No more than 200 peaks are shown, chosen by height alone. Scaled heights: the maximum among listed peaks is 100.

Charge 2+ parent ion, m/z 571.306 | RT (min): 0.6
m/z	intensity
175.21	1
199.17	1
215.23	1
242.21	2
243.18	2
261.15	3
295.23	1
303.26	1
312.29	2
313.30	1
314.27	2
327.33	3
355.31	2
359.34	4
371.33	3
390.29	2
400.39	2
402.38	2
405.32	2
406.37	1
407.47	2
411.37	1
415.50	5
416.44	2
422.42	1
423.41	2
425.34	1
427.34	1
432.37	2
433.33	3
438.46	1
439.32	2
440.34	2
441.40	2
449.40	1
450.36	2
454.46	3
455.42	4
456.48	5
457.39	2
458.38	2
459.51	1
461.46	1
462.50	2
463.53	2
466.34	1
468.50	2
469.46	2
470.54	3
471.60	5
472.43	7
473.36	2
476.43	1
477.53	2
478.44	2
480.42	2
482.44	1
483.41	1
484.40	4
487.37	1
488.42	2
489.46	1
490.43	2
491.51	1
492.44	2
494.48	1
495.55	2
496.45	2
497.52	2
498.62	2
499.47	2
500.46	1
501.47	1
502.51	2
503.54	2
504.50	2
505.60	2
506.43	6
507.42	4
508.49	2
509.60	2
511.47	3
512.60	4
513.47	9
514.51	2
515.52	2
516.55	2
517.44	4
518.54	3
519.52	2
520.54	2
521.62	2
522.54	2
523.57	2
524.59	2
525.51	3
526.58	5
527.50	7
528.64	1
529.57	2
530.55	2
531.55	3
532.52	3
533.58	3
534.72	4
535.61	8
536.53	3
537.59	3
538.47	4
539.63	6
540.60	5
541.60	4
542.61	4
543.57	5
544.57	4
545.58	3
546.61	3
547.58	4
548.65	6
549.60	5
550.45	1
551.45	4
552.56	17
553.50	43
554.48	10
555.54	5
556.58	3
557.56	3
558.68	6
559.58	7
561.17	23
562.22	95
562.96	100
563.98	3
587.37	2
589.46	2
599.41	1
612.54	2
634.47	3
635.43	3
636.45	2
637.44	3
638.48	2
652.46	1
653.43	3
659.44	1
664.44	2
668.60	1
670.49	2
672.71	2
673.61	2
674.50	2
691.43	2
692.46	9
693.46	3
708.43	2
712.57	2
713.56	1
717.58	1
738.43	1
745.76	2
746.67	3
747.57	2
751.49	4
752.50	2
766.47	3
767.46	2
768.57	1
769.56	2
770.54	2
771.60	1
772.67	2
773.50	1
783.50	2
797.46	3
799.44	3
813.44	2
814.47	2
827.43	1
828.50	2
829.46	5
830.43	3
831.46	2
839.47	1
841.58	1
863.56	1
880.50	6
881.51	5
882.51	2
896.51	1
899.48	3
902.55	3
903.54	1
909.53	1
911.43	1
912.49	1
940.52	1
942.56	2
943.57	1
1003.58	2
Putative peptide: QALHGYLPSR [firm, 98%]
Monoisotopic mass: 1140.6040 Da
Matched intensity: 19%
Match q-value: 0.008
Order taken from the database: Q1-A2, G5-Y6, S9-R10
Matched peaks:
562.22	precursor-H2O²⁺
692.46	y6
472.43	y4
880.50	b8
829.46	y7
359.34	y3
433.33	b4-NH3
693.46	y6 isotope
766.47	b7-NH3
830.43	y7 isotope
450.36	b4
670.49	b6
942.56	y8
473.36	y4 isotope
943.57	y8 isotope

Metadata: The study profiles the proteome of Salmonella enterica serovar Typhimurium cells infected with the giant phage SPN3US. It compares them with an uninfected culture at 20 minutes post infection. Each sample's gel lane was cut into six slices that were analysed separately. The peptides come from proteins digested with trypsin. Acquisition was done on LTQ Orbitrap Velos. The fragment scans are low resolution (about ±0.5 m/z).